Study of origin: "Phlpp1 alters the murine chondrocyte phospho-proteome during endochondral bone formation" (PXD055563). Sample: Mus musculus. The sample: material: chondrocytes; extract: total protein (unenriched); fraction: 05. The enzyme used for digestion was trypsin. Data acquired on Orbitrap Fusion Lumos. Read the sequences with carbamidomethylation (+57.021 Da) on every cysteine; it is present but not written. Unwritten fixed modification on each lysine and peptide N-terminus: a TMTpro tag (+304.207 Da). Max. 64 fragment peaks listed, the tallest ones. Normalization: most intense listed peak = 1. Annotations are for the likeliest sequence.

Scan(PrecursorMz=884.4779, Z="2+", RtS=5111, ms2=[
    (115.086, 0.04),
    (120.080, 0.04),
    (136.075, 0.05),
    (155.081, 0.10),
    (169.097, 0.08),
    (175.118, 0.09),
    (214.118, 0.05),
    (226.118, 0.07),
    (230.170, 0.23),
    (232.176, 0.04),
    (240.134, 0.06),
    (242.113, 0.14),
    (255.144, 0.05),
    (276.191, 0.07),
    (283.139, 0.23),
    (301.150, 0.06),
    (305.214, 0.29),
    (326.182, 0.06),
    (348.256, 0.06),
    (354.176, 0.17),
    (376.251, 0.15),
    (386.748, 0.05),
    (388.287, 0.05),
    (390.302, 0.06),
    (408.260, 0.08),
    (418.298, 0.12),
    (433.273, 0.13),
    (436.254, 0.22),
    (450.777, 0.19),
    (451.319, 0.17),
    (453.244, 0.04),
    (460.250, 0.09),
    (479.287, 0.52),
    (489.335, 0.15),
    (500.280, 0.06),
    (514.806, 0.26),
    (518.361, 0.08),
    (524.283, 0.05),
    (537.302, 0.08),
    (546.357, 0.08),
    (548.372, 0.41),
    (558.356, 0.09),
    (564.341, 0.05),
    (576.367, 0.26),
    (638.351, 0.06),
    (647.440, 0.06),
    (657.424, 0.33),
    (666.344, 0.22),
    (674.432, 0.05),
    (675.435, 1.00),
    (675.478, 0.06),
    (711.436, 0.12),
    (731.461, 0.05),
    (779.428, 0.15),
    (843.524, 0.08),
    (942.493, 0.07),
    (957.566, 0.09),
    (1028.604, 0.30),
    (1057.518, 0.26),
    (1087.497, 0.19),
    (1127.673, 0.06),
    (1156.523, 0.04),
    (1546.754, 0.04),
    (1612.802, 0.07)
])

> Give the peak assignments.
451.319 y1 | 548.372 y2 | 711.436 y3 | 436.254 b1 | 537.302 b2 | 666.344 b3 | 779.428 b4 | 942.493 b5 | 1057.518 b6 | 408.260 a1 | 638.351 a3 | 136.075 imm(Y) | 305.214 whole tag

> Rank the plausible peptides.
MTELYDYPK (99%)

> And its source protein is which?
Prolyl endopeptidase (Prep, Q9QUR6), residues 67 to 75.

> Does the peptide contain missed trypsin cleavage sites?
Missed cleavages: none.